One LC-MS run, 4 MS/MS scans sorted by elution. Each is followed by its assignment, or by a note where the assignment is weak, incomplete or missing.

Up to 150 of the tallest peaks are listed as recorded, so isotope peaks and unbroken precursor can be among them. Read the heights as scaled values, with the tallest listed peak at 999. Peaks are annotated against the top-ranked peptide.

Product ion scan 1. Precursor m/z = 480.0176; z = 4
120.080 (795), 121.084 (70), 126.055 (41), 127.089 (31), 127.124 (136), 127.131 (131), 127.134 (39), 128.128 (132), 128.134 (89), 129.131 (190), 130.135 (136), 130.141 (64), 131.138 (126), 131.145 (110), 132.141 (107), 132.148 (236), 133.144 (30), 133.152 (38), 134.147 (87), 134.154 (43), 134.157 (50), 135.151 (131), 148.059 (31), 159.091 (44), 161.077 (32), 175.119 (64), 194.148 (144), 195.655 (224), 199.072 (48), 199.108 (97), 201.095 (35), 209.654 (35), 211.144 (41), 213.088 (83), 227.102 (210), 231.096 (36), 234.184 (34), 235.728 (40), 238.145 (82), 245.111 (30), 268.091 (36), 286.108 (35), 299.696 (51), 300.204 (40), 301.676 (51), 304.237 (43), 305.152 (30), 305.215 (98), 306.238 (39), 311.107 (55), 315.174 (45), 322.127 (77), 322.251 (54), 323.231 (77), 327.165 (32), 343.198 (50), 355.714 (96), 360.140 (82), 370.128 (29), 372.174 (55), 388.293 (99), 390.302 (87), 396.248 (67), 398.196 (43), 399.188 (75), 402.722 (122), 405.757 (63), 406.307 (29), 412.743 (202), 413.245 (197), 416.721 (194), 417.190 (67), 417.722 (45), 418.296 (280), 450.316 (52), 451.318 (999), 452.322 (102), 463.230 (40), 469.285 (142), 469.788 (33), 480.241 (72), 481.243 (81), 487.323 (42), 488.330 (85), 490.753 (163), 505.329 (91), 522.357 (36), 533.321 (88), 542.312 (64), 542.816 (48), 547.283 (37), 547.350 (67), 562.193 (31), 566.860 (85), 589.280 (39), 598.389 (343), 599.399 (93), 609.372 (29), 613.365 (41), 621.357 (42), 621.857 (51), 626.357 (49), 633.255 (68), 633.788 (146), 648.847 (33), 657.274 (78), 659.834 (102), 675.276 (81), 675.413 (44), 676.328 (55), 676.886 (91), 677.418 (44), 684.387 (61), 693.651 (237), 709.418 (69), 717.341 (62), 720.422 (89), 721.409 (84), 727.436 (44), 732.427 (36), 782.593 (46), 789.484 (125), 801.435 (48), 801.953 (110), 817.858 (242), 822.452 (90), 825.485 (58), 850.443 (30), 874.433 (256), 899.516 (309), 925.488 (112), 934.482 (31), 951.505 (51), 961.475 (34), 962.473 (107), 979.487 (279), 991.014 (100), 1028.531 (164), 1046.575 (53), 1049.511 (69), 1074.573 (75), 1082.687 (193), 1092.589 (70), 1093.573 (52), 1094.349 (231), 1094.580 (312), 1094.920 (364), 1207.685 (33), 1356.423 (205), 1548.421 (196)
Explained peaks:
| m/z | ion |
|---|---|
| 451.318 | y1+ |
| 598.389 | y2+ |
| 299.696 | y2++ |
| 727.436 | y3+ |
| 412.743 | y4++ |
| 469.285 | y5++ |
| 648.847 | y8++ |
| 418.296 | b1+ |
| 505.329 | b2+ |
| 721.409 | b4+ |
| 850.443 | b5+ |
| 979.487 | b6+ |
| 709.418 | y3-H2O+ |
| 487.323 | b2-H2O+ |
| 961.475 | b6-H2O+ |
| 1074.573 | b7-H2O+ |
| 390.302 | a1+ |
| 822.452 | a5+ |
| 360.140 | TEE internal |
| 372.174 | EEL internal |
| 120.080 | Imm-F |
| 305.215 | intact tag |
| 127.124 | reporter ion |
| 127.131 | reporter ion |
| 127.134 | reporter ion |
| 128.128 | reporter ion |
| 128.134 | reporter ion |
| 129.131 | reporter ion |
| 130.135 | reporter ion |
| 130.141 | reporter ion |
| 131.138 | reporter ion |
| 131.145 | reporter ion |
| 132.141 | reporter ion |
| 132.148 | reporter ion |
| 133.144 | reporter ion |
| 133.152 | reporter ion |
| 134.147 | reporter ion |
| 134.154 | reporter ion |
| 134.157 | reporter ion |
| 135.151 | reporter ion |
| 121.084 | Imm-F M+1 |
| 413.245 | y4++ M+1 |
| 452.322 | y1+ M+1 |
| 469.788 | y5++ M+1 |
| 962.473 | b6-H2O+ M+1 |
Rank 1: [TMTpro]-ISDTEELPEFK[TMTpro] as its M+1 isotope (prob. 99%)
Calculated mass: 1915.0436 Da
Explained intensity: 42%
Protein's organism: Homo sapiens
Precursor neutral mass: 1916.041 Da (M+1 peak)
Residues whose order the peaks leave open: none

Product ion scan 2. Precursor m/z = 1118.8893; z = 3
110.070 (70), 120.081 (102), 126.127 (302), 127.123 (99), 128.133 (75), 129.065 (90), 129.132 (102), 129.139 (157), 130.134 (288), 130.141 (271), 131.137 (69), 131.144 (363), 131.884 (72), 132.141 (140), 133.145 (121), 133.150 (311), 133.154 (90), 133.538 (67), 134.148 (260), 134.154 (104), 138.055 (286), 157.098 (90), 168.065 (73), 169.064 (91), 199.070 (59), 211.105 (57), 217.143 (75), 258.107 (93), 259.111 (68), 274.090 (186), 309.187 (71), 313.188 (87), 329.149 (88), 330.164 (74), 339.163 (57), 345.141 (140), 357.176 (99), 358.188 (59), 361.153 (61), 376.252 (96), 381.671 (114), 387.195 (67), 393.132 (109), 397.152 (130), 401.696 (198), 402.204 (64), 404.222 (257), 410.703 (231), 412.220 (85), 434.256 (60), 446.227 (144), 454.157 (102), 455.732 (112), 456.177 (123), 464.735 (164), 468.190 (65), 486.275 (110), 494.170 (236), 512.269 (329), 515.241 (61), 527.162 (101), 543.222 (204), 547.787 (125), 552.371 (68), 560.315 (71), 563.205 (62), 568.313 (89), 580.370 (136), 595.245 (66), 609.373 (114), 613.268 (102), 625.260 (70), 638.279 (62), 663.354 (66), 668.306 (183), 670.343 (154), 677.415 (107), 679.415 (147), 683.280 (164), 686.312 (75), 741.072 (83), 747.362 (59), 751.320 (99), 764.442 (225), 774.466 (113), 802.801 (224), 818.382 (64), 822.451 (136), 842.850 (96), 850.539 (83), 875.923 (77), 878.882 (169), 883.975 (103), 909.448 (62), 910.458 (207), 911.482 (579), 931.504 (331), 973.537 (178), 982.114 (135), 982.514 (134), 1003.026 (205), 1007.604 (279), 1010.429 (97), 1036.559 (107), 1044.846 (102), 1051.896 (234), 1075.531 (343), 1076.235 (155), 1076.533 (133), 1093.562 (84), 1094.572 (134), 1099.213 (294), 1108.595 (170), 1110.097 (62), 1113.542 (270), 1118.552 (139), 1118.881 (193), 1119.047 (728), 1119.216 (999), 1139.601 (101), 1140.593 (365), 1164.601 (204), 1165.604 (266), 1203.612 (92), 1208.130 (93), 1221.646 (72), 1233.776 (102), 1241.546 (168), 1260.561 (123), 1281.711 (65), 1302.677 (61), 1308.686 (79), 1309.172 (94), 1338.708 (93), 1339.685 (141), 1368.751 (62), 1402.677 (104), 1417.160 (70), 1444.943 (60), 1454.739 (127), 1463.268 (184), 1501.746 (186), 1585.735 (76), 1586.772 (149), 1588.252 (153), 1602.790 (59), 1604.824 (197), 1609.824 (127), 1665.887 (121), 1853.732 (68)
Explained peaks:
| m/z | ion |
|---|---|
| 404.222 | y3+ |
| 911.482 | y7+ |
| 1139.601 | y9+ |
| 1338.708 | y11+ |
| 1501.746 | y12+ |
| 1602.790 | y13+ |
| 434.256 | b1+ |
| 909.448 | b6+ |
| 1093.562 | b8+ |
| 1164.601 | b9+ |
| 1221.646 | b10+ |
| 1308.686 | b11+ |
| 387.195 | y3-NH3+ |
| 1203.612 | b10-H2O+ |
| 1118.552 | precursor+++ |
| 110.070 | Imm-H |
| 126.127 | reporter ion |
| 127.123 | reporter ion |
| 128.133 | reporter ion |
| 129.132 | reporter ion |
| 129.139 | reporter ion |
| 130.134 | reporter ion |
| 130.141 | reporter ion |
| 131.137 | reporter ion |
| 131.144 | reporter ion |
| 132.141 | reporter ion |
| 133.145 | reporter ion |
| 133.150 | reporter ion |
| 133.154 | reporter ion |
| 134.148 | reporter ion |
| 134.154 | reporter ion |
| 910.458 | b6+ M+1 |
| 1094.572 | b8+ M+1 |
| 1118.881 | precursor+++ M+1 |
| 1165.604 | b9+ M+1 |
Rank 1: [TMTpro]-ETDTSALAAGSSQEVTYAQLDHWALTQR as its M+1 isotope (prob. 45%); alternatively none of these (prob. 55%)
Precursor neutral mass: 3353.646 Da (M+1 peak)

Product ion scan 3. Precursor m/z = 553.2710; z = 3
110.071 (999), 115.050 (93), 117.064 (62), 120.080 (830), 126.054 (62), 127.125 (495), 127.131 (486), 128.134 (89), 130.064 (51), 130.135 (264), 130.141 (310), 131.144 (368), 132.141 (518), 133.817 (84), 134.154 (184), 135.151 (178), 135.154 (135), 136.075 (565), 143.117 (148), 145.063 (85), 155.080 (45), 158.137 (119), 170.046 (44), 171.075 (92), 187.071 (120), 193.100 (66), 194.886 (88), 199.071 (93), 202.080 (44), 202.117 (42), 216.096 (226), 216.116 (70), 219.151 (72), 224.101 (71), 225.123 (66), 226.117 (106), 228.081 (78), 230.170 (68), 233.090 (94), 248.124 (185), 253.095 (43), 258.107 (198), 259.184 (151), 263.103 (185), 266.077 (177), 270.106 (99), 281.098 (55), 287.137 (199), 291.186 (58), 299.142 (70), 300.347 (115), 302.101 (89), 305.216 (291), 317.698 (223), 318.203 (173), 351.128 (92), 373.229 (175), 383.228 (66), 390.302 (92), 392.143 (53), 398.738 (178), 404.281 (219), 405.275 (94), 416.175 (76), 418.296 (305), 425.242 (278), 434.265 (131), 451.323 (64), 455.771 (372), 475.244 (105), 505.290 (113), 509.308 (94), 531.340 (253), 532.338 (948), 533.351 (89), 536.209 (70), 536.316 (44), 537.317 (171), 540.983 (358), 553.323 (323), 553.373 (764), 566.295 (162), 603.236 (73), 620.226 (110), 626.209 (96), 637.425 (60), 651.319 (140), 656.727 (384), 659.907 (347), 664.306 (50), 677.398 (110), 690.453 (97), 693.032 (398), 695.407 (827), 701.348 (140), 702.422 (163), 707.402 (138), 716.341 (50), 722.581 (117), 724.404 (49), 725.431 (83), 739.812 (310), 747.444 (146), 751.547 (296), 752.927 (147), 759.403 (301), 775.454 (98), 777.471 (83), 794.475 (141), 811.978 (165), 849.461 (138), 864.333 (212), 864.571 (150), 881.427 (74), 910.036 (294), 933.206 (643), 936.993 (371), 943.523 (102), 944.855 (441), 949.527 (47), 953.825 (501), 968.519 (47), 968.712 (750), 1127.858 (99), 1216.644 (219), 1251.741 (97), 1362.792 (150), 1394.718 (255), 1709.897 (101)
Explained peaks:
| m/z | ion |
|---|---|
| 216.096 | y2+ |
| 287.137 | y3+ |
| 416.175 | y4+ |
| 864.333 | y8+ |
| 418.296 | b1+ |
| 532.338 | b2+ |
| 695.407 | b3+ |
| 794.475 | b4+ |
| 199.071 | y2-NH3+ |
| 270.106 | y3-NH3+ |
| 677.398 | b3-H2O+ |
| 390.302 | a1+ |
| 258.107 | GEA internal |
| 392.143 | FDE internal |
| 120.080 | Imm-F |
| 136.075 | Imm-Y |
| 127.125 | reporter ion |
| 127.131 | reporter ion |
| 128.134 | reporter ion |
| 130.135 | reporter ion |
| 130.141 | reporter ion |
| 131.144 | reporter ion |
| 132.141 | reporter ion |
| 134.154 | reporter ion |
| 135.151 | reporter ion |
| 135.154 | reporter ion |
Rank 1: [TMTpro]-LNYVFDEGEANT[Dehydrated] (prob. 85%); alternatively none of these (prob. 15%)
Calculated mass: 1656.7956 Da
Precursor error: -2.7 ppm
Explained intensity: 31%
Protein's organism: Homo sapiens
Precursor neutral mass: 1656.791 Da
Residues whose order the peaks leave open: F5-G8, N11-T12

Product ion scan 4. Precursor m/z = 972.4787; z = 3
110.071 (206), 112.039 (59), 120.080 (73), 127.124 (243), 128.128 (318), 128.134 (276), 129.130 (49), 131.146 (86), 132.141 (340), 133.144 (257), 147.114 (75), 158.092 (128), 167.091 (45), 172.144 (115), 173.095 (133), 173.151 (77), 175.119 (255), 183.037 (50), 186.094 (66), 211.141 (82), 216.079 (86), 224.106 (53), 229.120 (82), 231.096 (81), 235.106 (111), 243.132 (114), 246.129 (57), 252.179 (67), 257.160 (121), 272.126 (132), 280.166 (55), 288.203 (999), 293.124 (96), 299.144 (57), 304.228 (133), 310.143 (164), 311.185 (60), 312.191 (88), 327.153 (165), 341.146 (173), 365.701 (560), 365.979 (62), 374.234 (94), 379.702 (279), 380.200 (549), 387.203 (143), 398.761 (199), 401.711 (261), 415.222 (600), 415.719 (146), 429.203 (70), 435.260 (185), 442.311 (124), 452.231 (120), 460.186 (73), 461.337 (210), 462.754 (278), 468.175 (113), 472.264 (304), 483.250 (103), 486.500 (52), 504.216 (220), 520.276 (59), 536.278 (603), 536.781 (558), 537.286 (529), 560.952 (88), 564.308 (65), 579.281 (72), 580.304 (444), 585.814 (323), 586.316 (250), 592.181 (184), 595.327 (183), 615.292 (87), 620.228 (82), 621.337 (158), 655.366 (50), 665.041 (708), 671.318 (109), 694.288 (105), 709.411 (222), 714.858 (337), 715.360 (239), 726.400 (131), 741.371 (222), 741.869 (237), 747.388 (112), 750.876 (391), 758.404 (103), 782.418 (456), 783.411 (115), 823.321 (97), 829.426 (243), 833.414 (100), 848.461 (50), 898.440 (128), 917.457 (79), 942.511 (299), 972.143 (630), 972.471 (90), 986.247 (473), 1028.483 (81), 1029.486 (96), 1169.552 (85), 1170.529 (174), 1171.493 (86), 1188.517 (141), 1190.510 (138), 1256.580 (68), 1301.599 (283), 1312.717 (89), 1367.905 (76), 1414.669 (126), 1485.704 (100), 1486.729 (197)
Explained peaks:
| m/z | ion |
|---|---|
| 175.119 | y1+ |
| 288.203 | y2+ |
| 782.418 | y8+ |
| 1028.483 | y10+ |
| 1188.517 | y11+ |
| 1301.599 | y12+ |
| 1414.669 | y13+ |
| 1485.704 | y14+ |
| 564.308 | b2+ |
| 621.337 | b3+ |
| 758.404 | b4+ |
| 379.702 | b4++ |
| 829.426 | b5+ |
| 415.222 | b5++ |
| 942.511 | b6+ |
| 536.278 | b7++ |
| 585.814 | b8++ |
| 714.858 | b10++ |
| 158.092 | y1-NH3+ |
| 483.250 | y4-NH3+ |
| 580.304 | y5-NH3+ |
| 1171.493 | y11-NH3+ |
| 462.754 | b6-H2O++ |
| 741.371 | b11-H2O++ |
| 110.071 | Imm-H |
| 127.124 | reporter ion |
| 128.128 | reporter ion |
| 128.134 | reporter ion |
| 129.130 | reporter ion |
| 131.146 | reporter ion |
| 132.141 | reporter ion |
| 133.144 | reporter ion |
| 380.200 | b4++ M+1 |
| 536.781 | b7++ M+1 |
| 537.286 | b7++ M+2 |
| 586.316 | b8++ M+1 |
| 715.360 | b10++ M+1 |
| 741.869 | b11-H2O++ M+1 |
| 1029.486 | y10+ M+1 |
Rank 1: [TMTpro]-C[Carbamidomethyl]VGHALEVEEALLC[Carbamidomethyl]MDGAGPPDLR as its M+2 isotope (prob. 99%)
Calculated mass: 2912.4155 Da
Explained intensity: 50%
Protein's organism: Homo sapiens
Precursor neutral mass: 2914.414 Da (M+2 peak)
Residues whose order the peaks leave open: C1-V2, M15-D16, G17-D22

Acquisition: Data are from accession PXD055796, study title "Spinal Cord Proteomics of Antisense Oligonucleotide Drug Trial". Biological source: Homo sapiens. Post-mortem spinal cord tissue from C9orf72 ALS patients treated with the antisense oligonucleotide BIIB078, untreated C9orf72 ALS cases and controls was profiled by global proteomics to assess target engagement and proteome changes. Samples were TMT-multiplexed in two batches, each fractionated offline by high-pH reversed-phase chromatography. enzyme=trypsin. The peptide ions were fragmented by HCD; the mass spectrometer was Orbitrap Astral.